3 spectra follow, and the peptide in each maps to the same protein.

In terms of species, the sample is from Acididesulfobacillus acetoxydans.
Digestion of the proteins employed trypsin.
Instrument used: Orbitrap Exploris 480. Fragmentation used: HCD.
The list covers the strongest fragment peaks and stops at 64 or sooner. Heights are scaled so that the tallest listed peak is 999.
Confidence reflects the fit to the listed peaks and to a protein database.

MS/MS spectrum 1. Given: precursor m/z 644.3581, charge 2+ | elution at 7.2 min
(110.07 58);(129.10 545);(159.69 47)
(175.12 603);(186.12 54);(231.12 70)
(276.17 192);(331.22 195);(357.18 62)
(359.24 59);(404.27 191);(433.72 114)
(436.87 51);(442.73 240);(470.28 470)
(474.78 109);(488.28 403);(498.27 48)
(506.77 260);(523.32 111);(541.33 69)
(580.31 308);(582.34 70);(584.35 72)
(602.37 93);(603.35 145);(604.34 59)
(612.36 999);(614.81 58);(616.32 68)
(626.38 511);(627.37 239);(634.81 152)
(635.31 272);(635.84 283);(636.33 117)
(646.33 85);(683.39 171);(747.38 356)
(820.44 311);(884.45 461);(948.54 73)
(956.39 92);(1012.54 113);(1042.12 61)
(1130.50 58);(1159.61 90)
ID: KFKHTNIM[Oxidation]PR
Confidence: confident, 99%
Other possibilities: none found
Fragment matches: Imm-H 110.07; y1 175.12; b2 276.17; b3 404.27; y7-H2O 2+ 433.72; y7 2+ 442.73; y8-CH4SO 2+ 474.78; y8 2+ 506.77; b4-H2O 523.32; b4 541.33; y9 2+ 580.31; y5-CH4SO 582.34; prec-CH4SO 2+ 612.36; prec-NH3 2+ 635.84; y5 646.33; y6-CH4SO 683.39; y6 747.38; y7-CH4SO 820.44; y7 884.45; y8-CH4SO 948.54; y8 1012.54; y9 1159.61

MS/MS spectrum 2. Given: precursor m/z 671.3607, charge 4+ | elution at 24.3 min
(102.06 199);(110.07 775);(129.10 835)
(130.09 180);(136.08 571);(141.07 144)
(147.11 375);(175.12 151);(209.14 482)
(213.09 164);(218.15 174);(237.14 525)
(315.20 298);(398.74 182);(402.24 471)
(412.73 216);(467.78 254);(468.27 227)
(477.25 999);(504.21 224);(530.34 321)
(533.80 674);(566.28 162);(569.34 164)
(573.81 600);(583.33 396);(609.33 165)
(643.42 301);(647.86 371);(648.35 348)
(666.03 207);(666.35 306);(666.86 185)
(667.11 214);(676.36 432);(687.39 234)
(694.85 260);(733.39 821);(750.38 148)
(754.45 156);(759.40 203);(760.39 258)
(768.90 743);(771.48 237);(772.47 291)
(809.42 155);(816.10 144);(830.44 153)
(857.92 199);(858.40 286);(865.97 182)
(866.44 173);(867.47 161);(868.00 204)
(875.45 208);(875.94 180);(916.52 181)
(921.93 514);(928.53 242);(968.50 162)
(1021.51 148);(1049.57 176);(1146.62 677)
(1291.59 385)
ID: HVLHTVHELVEGNAPDYQIKSPAK
Confidence: confident, 99%
Other possibilities: none found
Fragment matches: Imm-E 102.06; Imm-H 110.07; y1-H2O 129.10; y1-NH3 130.09; Imm-Y 136.08; y1 147.11; a2 209.14; int(PD) 213.09; y2 218.15; b2 237.14; y3 315.20; y4 402.24; b7 2+ 412.73; y8 2+ 467.78; b8 2+ 477.25; int(PDYQ) 504.21; y5 530.34; b9 2+ 533.80; y10 2+ 573.81; b10 2+ 583.33; y11 2+ 609.33; y6 643.42; b11 2+ 647.86; y12 2+ 666.35; prec-H2O 4+ 666.86; prec-NH3 4+ 667.11; b12 2+ 676.36; b6 687.39; b13 2+ 733.39; y14-H2O 2+ 750.38; y7-NH3 754.45; y14 2+ 759.40; b14-NH3 2+ 760.39; b14 2+ 768.90; y7 771.48; y22 3+ 816.10; b16-NH3 2+ 866.44; y8-H2O 916.52; y9 1049.57; y10 1146.62

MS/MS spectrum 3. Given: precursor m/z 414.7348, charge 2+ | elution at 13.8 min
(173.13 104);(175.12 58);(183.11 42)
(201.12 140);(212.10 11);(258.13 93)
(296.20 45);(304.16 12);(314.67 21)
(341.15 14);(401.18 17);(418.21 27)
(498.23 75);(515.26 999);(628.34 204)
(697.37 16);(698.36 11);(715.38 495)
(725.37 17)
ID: ISIPNER
Confidence: confident, 99%
Other possibilities: none found
Fragment matches: a2 173.13; y1 175.12; b2-H2O 183.11; b2 201.12; int(PN) 212.10; y4 2+ 258.13; b3-H2O 296.20; y2 304.16; y5 2+ 314.67; int(PNE) 341.15; y3-NH3 401.18; y3 418.21; y4-NH3 498.23; y4 515.26; y5 628.34; y6-H2O 697.37; y6 715.38

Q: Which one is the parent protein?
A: Carbon monoxide dehydrogenase (DEACI_1305, A0A8S0WZ83).

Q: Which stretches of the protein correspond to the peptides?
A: HVLHTVHELVEGNAPDYQIKSPAK (119-142), KFKHTNIMPR (196-205), ISIPNER (415-421).

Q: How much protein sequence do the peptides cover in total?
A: 41 of 672 amino acid residues (6%).